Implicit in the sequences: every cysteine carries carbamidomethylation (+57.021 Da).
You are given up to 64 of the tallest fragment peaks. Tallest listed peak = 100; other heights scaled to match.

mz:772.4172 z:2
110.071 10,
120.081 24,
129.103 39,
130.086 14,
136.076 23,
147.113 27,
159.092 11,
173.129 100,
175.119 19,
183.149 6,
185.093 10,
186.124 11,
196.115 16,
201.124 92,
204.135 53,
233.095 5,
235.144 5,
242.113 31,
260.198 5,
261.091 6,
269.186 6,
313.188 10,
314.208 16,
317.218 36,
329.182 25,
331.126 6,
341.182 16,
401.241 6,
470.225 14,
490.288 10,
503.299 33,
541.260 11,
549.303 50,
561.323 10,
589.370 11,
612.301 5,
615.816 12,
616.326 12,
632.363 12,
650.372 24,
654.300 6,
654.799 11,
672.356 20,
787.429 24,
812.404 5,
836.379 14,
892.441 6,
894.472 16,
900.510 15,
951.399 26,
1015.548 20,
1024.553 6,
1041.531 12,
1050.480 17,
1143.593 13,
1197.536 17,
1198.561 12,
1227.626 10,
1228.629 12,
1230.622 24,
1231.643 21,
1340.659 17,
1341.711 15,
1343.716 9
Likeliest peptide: SLLSQDIHFWIGK (prob. 99%)
Molecular formula: C73H110N18O19; Calculated mass: 1542.8195 Da; Precursor mass error: +0.2 ppm; Backbone bonds with an ion: 11 of 12; From protein: Advillin (AVIL, O75366); Taxon: Homo sapiens; Precursor neutral mass: 1542.820 Da; Stretches of unproven order: S1-L2
Annotation: {"147.113": "y1 +K", "204.135": "y2 +G", "317.218": "y3 +I", "503.299": "y4 +W", "650.372": "y5 +F", "787.429": "y6 +H", "900.510": "y7 +I", "1015.548": "y8 +D", "1143.593": "y9 +Q", "1230.622": "y10 +S", "615.816": "y10^2", "1343.716": "y11 +L", "672.356": "y11^2", "201.124": "b2 +SL", "314.208": "b3 +L", "401.241": "b4 +S", "894.472": "b8", "1041.531": "b9 +F", "1227.626": "b10 +W", "129.103": "y1-18", "130.086": "y1-17", "186.124": "y2-18", "173.129": "a2", "329.182": "internal-LSQ", "331.126": "internal-SQD", "110.071": "imm H", "120.081": "imm F", "159.092": "imm W", "1228.629": "b10+i"}

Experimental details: The material is from Homo sapiens. Fragmentation method: HCD.